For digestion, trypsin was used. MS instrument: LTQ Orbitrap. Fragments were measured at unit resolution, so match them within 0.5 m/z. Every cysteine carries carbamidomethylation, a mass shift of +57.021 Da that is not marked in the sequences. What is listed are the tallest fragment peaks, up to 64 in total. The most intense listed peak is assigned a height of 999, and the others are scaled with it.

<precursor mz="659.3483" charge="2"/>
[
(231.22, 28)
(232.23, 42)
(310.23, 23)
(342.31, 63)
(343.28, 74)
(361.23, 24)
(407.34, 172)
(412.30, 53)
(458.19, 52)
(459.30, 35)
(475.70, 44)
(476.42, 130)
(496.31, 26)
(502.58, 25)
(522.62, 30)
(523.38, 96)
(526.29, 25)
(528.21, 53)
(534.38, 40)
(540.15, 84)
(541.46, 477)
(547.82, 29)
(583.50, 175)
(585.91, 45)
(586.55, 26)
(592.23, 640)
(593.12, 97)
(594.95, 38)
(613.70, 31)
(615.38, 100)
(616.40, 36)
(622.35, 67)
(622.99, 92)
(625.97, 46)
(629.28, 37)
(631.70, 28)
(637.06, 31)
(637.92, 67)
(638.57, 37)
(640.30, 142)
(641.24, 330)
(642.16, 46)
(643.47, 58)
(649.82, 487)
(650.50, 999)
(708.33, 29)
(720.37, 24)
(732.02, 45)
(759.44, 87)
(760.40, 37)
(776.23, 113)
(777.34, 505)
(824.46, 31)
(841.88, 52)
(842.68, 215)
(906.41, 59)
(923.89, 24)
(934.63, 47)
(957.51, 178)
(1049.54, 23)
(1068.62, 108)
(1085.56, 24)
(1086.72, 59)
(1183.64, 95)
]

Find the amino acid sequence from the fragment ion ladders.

The precursor has m/z 659.3483 and charge 2+, which gives a neutral mass of 1316.682 Da.

y ladder as read from the C-terminus, with water plus a proton (19.018) as the base:
y 412.30: +393.28 = a gap (residues unknown)
y 541.46: +129.16 = E
y 842.68: +301.22 = perhaps D + W (order unknown)
y 957.51: +114.83 = D
y 1086.72: +129.21 = E
y 1183.64: +96.92 = P
Last y -> MH+ (whole peptide): 134.05 = a gap (residues unknown)

Reading from the N-terminal end, the b series starts at a proton (1.007):
b 361.23: +360.22 = a gap (residues unknown)
b 476.42: +115.19 = D
b 777.34: +300.92 = perhaps D + W (order unknown)
b 906.41: +129.07 = E
b 1068.62: +162.21 = a gap (residues unknown)
Remaining mass between the last b ion and MH+ - H2O: 231.06 = perhaps A + C(+57.02) (order unknown)

The steps fix <gap 134.05>PED<gap 300.92>E<gap 162.21><gap 231.06>, where a mass stands for residues that they leave open.

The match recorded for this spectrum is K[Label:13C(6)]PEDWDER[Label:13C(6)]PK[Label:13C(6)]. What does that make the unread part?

Gap 134.05 -> K[Label:13C(6)] (134.115)
Gap 300.92 -> WD (301.106)
Gap 162.21 -> R[Label:13C(6)] (162.121)
Gap 231.06 -> PK[Label:13C(6)] (231.168)
Total: 1316.686 Da calculated, 1316.682 Da from the precursor.

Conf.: very high, 99%
Fragment ions:
- y3, 412.30
- y4, 541.46
- y6, 842.68
- y7, 957.51
- y8, 1086.72
- y9, 1183.64
- y9++, 592.23
- b3, 361.23
- b4, 476.42
- b6, 777.34
- b7, 906.41
- b8, 1068.62
- y4-H2O, 523.38
- y5-H2O, 638.57
- y6-H2O, 824.46
- b3-H2O, 343.28
- b4-H2O, 458.19
- b6-H2O, 759.44
- b9++ or y9-H2O++, 583.50
- precursor-H2O++, 650.50